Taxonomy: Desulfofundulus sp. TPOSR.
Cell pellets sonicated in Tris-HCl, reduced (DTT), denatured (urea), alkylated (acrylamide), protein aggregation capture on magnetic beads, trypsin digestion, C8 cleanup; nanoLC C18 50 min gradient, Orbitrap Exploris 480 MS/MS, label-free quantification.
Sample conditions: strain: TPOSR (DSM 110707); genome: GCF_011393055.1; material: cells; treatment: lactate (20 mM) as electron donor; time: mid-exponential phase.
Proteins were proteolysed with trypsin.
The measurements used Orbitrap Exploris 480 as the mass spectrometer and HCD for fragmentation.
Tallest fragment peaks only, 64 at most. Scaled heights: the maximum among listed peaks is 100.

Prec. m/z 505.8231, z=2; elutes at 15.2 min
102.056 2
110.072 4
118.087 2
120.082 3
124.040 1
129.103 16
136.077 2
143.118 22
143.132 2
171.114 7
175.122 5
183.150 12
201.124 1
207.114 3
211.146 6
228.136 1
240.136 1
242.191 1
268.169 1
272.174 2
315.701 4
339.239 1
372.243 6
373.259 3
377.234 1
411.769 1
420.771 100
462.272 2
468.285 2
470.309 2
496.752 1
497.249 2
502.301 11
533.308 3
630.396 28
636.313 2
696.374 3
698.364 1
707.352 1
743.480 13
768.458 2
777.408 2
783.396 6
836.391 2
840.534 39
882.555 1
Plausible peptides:
  AVPLKEVVR 99%
Elemental formula: C46H83N13O12
Calculated mass: 1009.6284 Da
Error: +3.2 ppm
Share of listed intensity explained: 80%
Bond coverage: 7 of 8
Specificity: one end was not made by the enzyme
Residues the ladder does not order: none
Ion assignments:
102.056,Imm-E
143.118,a2
171.114,b2
175.122,y1
183.150,internal-PL-CO
211.146,internal-PL
268.169,b3
315.701,y5++
339.239,internal-PLK
372.243,y6++
373.259,y3
411.769,y7-H2O++
420.771,y7++
468.285,internal-PLKE
470.309,y8++
502.301,y4
630.396,y5
743.480,y6
840.534,y7